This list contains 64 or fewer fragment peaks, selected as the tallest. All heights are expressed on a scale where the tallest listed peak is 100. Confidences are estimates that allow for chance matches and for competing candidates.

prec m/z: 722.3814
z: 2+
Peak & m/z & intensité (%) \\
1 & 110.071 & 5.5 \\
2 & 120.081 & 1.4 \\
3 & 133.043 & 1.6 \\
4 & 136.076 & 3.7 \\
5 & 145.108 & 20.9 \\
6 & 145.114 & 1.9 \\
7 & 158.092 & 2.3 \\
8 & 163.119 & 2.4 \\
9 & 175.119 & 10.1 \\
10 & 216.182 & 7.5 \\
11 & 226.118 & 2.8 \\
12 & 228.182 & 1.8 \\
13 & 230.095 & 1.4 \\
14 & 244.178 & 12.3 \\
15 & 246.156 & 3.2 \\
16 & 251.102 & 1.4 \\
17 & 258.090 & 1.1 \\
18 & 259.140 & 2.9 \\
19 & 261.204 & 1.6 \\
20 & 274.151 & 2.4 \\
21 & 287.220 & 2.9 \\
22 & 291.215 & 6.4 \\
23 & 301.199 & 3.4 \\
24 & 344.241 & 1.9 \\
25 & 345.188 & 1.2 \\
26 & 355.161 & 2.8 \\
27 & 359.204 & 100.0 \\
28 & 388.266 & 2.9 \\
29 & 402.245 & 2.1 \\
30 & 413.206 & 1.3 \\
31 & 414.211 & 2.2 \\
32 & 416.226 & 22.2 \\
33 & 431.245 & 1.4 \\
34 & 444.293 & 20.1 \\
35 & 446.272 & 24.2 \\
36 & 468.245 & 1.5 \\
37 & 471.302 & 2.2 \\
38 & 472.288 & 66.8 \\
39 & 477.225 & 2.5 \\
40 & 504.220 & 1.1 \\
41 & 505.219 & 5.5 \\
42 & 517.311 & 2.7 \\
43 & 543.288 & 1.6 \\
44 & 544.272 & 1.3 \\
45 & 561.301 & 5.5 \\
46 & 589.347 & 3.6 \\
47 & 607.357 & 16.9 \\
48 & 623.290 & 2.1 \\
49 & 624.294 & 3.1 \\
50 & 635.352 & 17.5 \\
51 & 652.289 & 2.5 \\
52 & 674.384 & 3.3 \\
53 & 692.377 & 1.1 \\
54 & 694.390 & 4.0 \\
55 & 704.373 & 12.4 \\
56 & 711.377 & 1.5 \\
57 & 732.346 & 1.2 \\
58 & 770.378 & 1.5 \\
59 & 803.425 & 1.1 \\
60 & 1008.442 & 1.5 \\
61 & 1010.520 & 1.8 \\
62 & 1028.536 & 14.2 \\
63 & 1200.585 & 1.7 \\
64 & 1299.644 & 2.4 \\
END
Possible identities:
1. (+144.10)-VGDPQELN(+0.98)GITR (99%)
Molecular formula: C58[13C]3H102N17[15N]O22; Monoisotopic mass: 1442.7487 Da; Error: -0.3 ppm; Intensity explained: 30%; Cleavages seen: 8 of 11; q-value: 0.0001; Source protein: Fatty acid synthase (Fasn, P19096); Position in protein: 299-310; Organism: Mus musculus; Order taken from the database: P4-Q5, G9-T11
Ion assignments: y4 = 446.272, b3 = 416.226, whole tag = 145.108, y9 = 1028.536, b1 = 244.178, y1 = 175.119, a1 = 216.182, y5 = 561.301, b2 = 301.199, y6 = 674.384, y2-NH3 = 259.140, PQE internal = 355.161, y1-NH3 = 158.092, y9-H2O = 1010.520, y11 = 1200.585, y5-H2O = 543.288, b6 = 770.378, PQEL internal = 468.245, y5-NH3 = 544.272, y7 = 803.425

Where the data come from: The sample was taken from Mus musculus. The proteins underwent trypsin digestion. Instrument: Q Exactive.